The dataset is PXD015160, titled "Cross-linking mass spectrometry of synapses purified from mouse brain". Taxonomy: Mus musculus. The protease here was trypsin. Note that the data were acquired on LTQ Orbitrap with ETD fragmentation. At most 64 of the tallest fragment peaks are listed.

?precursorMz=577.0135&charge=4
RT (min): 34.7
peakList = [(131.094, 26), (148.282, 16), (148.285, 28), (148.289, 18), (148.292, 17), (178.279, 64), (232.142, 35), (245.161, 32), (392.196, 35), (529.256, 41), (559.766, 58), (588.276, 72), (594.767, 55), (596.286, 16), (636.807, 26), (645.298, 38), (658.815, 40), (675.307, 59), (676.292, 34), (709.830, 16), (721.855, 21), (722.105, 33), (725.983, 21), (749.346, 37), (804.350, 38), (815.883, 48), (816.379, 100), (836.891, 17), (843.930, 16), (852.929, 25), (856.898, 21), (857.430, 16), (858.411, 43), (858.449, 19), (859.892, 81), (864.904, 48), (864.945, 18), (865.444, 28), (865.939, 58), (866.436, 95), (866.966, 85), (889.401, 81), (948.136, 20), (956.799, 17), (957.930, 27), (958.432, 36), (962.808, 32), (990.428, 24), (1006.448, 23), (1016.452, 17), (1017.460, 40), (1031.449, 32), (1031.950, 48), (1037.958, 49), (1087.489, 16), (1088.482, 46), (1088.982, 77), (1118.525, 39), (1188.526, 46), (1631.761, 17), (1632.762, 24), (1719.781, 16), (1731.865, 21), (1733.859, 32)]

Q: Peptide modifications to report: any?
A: Yes, the peptide carries oxidation on M3 and oxidation on M5.

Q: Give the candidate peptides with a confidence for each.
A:
#1 LNM[Oxidation]HM[Oxidation]NVQNGKWESDPSGTK | 99%

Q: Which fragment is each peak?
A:
1006.448 → y9
131.094 → z1
232.142 → z2
588.276 → z6
675.307 → z7
804.350 → z8
990.428 → z9
1118.525 → z10
559.766 → z10^2+
645.298 → z12^2+
815.883 → z15^2+
957.930 → z17^2+
1031.449 → z18^2+
245.161 → c2
392.196 → c3
529.256 → c4
676.292 → c5
889.401 → c7
1017.460 → c8
1188.526 → c10
594.767 → c10^2+
658.815 → c11^2+
816.379 → c13^2+
859.892 → c14^2+
1037.958 → c18^2+
1088.482 → c19^2+
1631.761 → z15+H
1016.452 → c8-H
958.432 → z17^2+ isotope
1031.950 → z18^2+ isotope
1088.982 → c19^2+ isotope
1632.762 → z15+H isotope